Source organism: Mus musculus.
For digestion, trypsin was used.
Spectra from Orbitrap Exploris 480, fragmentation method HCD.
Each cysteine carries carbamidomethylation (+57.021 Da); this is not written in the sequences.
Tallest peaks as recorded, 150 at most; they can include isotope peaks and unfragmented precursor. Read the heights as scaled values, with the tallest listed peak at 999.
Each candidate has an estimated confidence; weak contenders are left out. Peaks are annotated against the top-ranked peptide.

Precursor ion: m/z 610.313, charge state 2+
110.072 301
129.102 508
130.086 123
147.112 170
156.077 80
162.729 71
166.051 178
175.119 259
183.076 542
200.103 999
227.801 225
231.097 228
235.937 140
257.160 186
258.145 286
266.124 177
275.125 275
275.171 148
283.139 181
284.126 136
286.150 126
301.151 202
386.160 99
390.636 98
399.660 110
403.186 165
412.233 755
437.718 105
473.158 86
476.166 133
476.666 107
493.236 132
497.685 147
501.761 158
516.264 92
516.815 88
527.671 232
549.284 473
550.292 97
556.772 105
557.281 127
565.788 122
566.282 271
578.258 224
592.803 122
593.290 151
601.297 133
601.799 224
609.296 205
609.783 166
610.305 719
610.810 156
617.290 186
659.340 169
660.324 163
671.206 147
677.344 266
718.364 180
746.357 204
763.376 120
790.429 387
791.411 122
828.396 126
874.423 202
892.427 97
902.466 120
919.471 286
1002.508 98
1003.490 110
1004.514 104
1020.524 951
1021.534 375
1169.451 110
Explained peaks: 147.11 y1+, 275.17 y2+, 412.23 y3+, 549.28 y4+, 677.34 y5+, 790.43 y6+, 919.47 y7+, 1020.52 y8+, 200.10 b2+, 301.15 b3+, 129.10 y1-H2O+, 130.09 y1-NH3+, 257.16 y2-H2O+, 258.15 y2-NH3+, 660.32 y5-NH3+, 1002.51 y8-H2O+, 1003.49 y8-NH3+, 501.76 y8-H2O++, 565.79 y9-H2O++, 566.28 y9-NH3++, 183.08 b2-NH3+, 283.14 b3-H2O+, 284.13 b3-NH3+, 601.30 parent-H2O++, 601.80 parent-NH3++, 231.10 int. TE, 266.12 int. QH, 275.13 int. HH, 403.19 int. QHH, 516.26 int. LQHH, 110.07 immonium H, 550.29 y4+ isotope, 1021.53 y8+ isotope
Assignment: AQTELQHHQK - 0.99
Chemical formula: C51H82N18O17
Calculated mass: 1218.6105 Da
Intensity explained: 60%
Protein match: Golgb1 protein (Golgb1, B2RWW2)
Location: 2256-2265
Species: Mus musculus
Observed mass: 1218.611 Da
Stretches of unproven order: A1-Q2